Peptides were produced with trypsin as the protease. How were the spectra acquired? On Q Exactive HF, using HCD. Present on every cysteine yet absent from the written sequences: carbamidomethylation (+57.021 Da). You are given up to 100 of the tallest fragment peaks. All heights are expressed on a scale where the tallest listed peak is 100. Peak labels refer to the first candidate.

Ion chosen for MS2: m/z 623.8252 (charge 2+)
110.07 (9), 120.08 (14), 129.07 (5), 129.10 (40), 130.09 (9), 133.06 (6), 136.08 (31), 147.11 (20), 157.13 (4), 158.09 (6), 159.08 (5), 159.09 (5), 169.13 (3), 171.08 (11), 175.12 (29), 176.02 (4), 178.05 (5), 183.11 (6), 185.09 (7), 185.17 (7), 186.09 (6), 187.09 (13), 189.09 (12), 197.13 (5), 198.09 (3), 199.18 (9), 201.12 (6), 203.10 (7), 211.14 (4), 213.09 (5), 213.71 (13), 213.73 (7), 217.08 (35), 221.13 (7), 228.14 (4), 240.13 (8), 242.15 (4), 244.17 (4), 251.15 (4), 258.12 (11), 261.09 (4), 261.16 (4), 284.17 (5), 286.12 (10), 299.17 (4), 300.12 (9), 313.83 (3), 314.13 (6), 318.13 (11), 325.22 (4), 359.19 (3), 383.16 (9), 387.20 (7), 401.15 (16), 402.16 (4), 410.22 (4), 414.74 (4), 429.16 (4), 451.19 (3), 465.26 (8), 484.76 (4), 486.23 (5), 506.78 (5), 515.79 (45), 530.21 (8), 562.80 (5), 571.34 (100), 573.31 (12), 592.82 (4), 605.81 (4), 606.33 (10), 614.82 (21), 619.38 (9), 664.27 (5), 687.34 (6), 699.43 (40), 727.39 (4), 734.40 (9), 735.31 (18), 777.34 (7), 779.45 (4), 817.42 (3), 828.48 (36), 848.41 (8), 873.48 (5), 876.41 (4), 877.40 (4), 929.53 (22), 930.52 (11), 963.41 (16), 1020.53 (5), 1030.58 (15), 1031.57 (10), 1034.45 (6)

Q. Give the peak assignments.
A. 175.12 y1, 571.34 y4, 699.43 y5, 828.48 y6, 414.74 y6^2+, 929.53 y7, 465.26 y7^2+, 1030.58 y8, 515.79 y8^2+, 573.31 y9^2+, 217.08 b2, 318.13 b3, 158.09 y1-NH3, 506.78 y8-H2O^2+, 300.12 b3-H2O, 530.21 b5-H2O, 189.09 a2, 614.82 prec-H2O^2+, 185.09 internal TT-H2O, 203.10 internal TT, 211.14 internal PL, 359.19 internal TEK, 159.09 Imm-W

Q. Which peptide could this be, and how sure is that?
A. TDTTEKPLWR
Estimated confidence: 99%

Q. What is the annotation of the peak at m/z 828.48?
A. What appears at m/z 828.48 is y6, namely the last 6 residues (EKPLWR), charge 1+.

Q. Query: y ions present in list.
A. y1, y4, y5, y6, y7, y8 and y9.

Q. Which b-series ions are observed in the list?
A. b2 and b3.